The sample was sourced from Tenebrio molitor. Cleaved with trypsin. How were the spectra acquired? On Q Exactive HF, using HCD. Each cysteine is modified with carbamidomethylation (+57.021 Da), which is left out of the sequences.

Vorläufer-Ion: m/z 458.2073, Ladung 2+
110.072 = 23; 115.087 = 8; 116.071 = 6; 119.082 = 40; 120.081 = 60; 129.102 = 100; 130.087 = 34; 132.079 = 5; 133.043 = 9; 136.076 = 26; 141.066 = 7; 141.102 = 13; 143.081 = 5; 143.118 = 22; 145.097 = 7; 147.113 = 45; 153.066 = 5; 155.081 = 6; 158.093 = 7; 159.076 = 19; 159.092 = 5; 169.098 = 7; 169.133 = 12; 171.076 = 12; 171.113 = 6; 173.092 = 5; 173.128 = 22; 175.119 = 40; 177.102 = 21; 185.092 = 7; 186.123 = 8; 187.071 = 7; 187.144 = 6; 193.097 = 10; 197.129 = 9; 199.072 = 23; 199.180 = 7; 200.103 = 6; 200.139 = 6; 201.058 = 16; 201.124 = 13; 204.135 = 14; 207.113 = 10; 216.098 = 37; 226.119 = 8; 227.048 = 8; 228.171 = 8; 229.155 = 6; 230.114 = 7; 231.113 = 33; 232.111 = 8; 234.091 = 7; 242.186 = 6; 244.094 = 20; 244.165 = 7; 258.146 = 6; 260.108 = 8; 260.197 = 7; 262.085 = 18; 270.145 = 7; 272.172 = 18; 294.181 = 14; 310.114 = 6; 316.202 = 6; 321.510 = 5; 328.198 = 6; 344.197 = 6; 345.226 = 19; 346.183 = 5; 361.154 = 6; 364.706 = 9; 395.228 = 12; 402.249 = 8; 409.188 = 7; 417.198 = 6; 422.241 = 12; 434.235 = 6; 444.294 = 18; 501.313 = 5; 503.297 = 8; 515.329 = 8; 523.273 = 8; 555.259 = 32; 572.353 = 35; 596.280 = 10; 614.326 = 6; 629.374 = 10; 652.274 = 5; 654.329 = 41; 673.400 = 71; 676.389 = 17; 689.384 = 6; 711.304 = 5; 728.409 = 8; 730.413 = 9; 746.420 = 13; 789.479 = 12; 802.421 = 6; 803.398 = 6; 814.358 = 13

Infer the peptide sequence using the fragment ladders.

The precursor ion at m/z 458.2073 carries charge 2+, so its neutral mass is 914.400 Da.

y ladder from the C-terminus, baseline water + proton = 19.018:
y1 147.113: +128.095 = K
y2 294.181: +147.068 = F
y3 395.228: +101.047 = T
y4 555.259: +160.031 = C(+57.02)
y5 654.329: +99.070 = V
y6 814.358: +160.029 = C(+57.02)
Delta (MH+ - last y): 101.05 = T

b ions: N-terminus first, starting mass one proton (1.007):
b2 262.085: +261.078 = a gap that fits C(+57.02) + T, or M(+15.99) + N (order open)
b3 361.154: +99.069 = V

Matched to TCVCTFK, 914.399 Da calc.

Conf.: very strong
Fragment annotation: 120.081 imm. F, 129.102 y1-H2O, 130.087 y1-NH3, 133.043 imm. C(cam), 147.113 y1, 234.091 a2, 262.085 b2, 294.181 y2, 361.154 b3, 395.228 y3, 555.259 y4, 654.329 y5, 814.358 y6